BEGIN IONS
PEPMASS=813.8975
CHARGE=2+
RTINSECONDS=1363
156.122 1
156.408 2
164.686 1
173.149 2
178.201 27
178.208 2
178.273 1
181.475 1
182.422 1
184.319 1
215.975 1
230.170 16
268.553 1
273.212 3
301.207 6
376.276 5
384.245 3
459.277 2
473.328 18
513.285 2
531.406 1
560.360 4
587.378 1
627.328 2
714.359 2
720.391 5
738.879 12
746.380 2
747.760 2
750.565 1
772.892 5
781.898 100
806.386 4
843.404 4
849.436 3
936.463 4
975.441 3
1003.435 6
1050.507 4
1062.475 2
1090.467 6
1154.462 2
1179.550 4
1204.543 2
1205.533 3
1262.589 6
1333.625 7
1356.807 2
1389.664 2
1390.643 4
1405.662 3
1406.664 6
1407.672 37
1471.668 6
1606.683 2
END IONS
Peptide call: (tmt)-AM(ox)ENSEC(cam)SPK(tmt)
Conf.: high
Modified residues: a TMT 6/10/11-plex tag on the N-terminus, oxidation on M2, carbamidomethylation on C7 and a TMT 6/10/11-plex tag on K10
Precursor error: +0.6 ppm
Matched intensity: 58%
Backbone bonds with an ion: 9 of 9
Source protein: Colipase (Clps, Q9CQC2)
Observed mass: 1625.780 Da
Residues the ladder does not order: none
Ions assigned: {"parent-CH4SO(2+)": 781.898, "y_2": 473.328, "tag ion": 230.170, "b_1": 301.207, "y_9-CH4SO": 1262.589, "b_7-CH4SO": 1003.435, "b_8-CH4SO": 1090.467, "y_1": 376.276, "y_4": 720.391, "b_6-CH4SO": 843.404, "y_8": 1179.550, "y_6": 936.463, "y_7": 1050.507, "y_3": 560.360, "a_1": 273.212, "b_2-CH4SO": 384.245, "y_5": 849.436, "b_5-CH4SO": 714.359, "b_4-CH4SO": 627.328, "b_3-CH4SO": 513.285, "b_8": 1154.462}

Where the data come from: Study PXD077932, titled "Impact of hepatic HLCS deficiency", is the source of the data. The analysed material came from Mus musculus. The sample: run type: fraction series; material: liver; genotype: Hlcs floxed; time: 24 h fasted; tmt mix: eGFP-injected control and iCre-injected Hlcs liver knockout; fraction: 23. Digest: trypsin. Tandem mass spectra were obtained on Orbitrap Fusion Lumos by means of HCD fragmentation.